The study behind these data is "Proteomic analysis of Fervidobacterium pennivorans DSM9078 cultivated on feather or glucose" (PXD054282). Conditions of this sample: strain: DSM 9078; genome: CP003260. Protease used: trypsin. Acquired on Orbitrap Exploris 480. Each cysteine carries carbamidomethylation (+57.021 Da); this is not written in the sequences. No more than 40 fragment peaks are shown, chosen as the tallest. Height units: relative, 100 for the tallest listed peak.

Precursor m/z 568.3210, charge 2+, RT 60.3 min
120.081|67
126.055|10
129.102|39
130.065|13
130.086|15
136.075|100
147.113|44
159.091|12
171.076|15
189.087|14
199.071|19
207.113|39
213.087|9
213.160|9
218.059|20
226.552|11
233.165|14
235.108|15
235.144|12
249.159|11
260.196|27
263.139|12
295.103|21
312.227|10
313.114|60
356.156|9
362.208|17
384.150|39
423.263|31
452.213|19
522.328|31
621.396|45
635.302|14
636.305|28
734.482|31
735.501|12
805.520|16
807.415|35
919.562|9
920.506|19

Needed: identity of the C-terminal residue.
K (lysine).

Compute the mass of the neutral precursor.
Multiplying (m/z − 1.00728) by 2 gives a neutral mass of 1134.627 Da.

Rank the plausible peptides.
ESNALVVYIK (0.99)

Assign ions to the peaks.
147.113	y1
260.196	y2
423.263	y3
522.328	y4
621.396	y5
734.482	y6
805.520	y7
919.562	y8
129.102	y1-H2O
130.086	y1-NH3
199.071	b2-H2O
313.114	b3-H2O
384.150	b4-H2O
189.087	a2
213.160	int. LV
235.144	int. VY-CO
263.139	int. VY
312.227	int. LVV
362.208	int. VVY
136.075	imm(Y)

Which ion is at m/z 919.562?
The peak at m/z 919.562 is the ion y8, which here means the last 8 residues (NALVVYIK), charge 1+.

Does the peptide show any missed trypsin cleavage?
No missed cleavages.

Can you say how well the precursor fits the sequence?
The theoretical value, m/z 568.3215, yields a relative error of -0.9 ppm.